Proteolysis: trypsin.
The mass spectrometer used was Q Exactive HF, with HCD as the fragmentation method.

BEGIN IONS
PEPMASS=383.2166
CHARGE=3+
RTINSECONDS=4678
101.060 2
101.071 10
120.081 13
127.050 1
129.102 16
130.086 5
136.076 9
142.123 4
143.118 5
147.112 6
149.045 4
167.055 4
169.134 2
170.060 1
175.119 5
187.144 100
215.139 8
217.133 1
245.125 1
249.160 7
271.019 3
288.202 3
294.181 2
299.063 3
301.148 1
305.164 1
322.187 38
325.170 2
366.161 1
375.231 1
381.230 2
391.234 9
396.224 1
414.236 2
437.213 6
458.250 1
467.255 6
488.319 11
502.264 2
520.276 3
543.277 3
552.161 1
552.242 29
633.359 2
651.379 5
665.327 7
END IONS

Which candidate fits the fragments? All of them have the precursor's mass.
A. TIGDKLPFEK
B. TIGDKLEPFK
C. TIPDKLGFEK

B

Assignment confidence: 0.99
Annotated peaks: imm F = 120.081; y1-H2O = 129.102; y1-NH3 = 130.086; y1 = 147.112; a2 = 187.144; b2 = 215.139; y2 = 294.181; int. GDK = 301.148; y6^2 = 381.230; y3 = 391.234; int. IGDK = 414.236; y8-H2O^2 = 458.250; y8^2 = 467.255; y4-H2O = 502.264; y4 = 520.276; y5 = 633.359